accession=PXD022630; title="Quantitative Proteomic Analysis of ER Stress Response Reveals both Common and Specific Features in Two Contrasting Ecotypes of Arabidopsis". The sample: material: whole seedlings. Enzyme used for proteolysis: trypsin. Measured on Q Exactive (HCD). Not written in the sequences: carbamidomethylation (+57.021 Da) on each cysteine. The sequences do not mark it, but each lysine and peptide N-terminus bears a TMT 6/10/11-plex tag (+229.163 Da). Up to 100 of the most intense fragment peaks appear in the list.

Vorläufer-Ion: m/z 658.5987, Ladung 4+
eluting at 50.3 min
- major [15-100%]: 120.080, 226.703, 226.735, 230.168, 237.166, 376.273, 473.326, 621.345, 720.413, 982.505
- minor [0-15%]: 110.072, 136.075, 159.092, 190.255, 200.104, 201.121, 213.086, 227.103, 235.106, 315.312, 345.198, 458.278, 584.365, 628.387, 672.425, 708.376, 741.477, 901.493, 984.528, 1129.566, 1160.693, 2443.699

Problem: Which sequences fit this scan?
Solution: DLYVFDFNTQTWSIAQPK
Confidence: confident

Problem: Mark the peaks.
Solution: 473.326 [y2], 120.080 [imm. F], 376.273 [y1], 621.345 [b3], 720.413 [b4], 982.505 [b6], 230.168 [cleaved tag], 237.166 [y2^2+], 159.092 [imm. W], 458.278 [b2], 136.075 [imm. Y], 584.365 [y3-NH3], 672.425 [y4], 1129.566 [b7], 345.198 [b1], 200.104 [internal AQ], 201.121 [internal SI]

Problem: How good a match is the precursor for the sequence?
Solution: The calculated m/z comes out at 658.6019, for an error of -4.9 ppm.

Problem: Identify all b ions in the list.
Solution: b1, b2, b3, b4, b6 and b7.

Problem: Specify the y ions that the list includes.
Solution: y1, y2 and y4.

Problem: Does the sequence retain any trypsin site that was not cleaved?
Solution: No.